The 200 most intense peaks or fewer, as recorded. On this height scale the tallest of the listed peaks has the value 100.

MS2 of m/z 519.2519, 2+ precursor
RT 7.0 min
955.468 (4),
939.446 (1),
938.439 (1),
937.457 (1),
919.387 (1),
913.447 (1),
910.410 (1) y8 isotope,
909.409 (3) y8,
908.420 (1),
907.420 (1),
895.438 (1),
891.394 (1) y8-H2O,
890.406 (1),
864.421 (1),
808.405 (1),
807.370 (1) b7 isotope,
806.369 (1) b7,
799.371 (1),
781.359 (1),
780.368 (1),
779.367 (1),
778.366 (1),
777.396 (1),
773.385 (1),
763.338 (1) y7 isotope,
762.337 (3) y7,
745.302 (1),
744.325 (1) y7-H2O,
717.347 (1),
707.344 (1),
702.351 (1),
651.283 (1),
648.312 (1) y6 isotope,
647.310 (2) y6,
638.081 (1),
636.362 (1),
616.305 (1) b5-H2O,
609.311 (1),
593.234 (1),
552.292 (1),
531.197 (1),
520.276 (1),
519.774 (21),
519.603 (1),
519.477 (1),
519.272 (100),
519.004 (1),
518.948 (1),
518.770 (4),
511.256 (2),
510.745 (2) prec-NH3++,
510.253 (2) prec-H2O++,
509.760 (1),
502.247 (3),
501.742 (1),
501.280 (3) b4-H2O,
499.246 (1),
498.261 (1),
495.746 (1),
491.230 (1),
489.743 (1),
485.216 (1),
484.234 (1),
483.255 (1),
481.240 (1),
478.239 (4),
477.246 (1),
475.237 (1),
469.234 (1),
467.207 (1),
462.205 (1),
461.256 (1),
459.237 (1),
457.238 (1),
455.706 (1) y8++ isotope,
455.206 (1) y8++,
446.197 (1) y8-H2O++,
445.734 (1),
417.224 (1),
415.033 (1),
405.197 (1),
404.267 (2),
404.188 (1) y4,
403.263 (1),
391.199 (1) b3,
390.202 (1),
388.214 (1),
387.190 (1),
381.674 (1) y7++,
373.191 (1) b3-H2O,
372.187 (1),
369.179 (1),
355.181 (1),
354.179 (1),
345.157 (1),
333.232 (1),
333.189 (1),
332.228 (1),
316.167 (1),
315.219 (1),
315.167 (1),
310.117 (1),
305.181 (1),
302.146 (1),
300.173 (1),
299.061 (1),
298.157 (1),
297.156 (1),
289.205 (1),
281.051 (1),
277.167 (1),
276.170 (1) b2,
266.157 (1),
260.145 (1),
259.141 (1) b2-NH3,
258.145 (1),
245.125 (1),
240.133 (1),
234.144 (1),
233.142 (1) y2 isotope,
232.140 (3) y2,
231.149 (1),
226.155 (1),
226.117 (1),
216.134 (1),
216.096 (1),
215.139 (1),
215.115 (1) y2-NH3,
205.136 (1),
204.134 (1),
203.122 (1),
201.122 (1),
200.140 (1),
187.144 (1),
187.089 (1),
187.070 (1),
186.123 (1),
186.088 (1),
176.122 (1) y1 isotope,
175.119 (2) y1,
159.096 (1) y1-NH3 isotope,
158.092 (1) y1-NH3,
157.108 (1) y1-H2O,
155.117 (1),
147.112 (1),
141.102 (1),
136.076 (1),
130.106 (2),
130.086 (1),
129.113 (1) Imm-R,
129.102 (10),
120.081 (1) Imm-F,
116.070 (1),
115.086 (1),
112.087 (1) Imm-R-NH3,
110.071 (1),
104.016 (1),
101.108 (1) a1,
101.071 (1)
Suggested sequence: KFDKDGDGR (90%)
PTMs: none
Formula: C43H68N14O16
Calculated monoisotopic mass: 1036.4938 Da
Mass error: -4.4 ppm
Explained intensity: 14%
Cleavages seen: 6 of 8
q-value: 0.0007
Taxon: Akkermansia muciniphila
Measured neutral mass: 1036.489 Da
Residues the ladder does not order: K4-D5, G6-D7

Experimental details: The biological source of the sample is Akkermansia muciniphila ATCC BAA-835. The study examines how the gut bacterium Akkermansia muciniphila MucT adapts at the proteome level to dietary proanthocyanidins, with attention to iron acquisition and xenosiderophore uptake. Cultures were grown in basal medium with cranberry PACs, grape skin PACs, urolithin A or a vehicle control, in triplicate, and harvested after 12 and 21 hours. Conditions of this sample: strain: MucT (ATCC BAA-835); material: cells; medium: basal medium; treatment: vehicle control; time: 21 h. The proteins had been digested by trypsin. The mass spectrometer used was Orbitrap Exploris 480, with HCD as the fragmentation method.